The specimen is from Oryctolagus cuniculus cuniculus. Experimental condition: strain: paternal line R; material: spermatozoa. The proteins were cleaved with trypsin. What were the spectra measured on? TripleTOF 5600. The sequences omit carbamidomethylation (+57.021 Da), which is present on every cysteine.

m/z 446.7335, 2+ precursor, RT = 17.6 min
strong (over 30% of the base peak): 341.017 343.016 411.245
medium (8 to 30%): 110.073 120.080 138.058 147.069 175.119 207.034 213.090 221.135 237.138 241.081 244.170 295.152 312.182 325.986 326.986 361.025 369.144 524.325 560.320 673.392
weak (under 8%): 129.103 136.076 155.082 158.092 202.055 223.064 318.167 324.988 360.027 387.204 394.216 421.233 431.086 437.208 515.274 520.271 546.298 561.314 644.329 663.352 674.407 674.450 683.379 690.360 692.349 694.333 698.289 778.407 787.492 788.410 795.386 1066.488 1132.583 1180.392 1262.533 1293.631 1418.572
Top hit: [Gln->pyro-Glu]-QEQLVHR
Assignment confidence: almost certain
Mods: cyclisation to pyroglutamate on the N-terminus
Cleavages seen: 5 of 6
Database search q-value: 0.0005
Precursor neutral mass: 891.452 Da
Peaks accounted for:
- imm. H, 110.07
- y1-NH3, 158.09
- y1, 175.12
- a2, 213.09
- b2, 241.08
- y2-NH3, 295.15
- y2, 312.18
- b3, 369.14
- y3-NH3, 394.22
- y3, 411.25
- y4, 524.33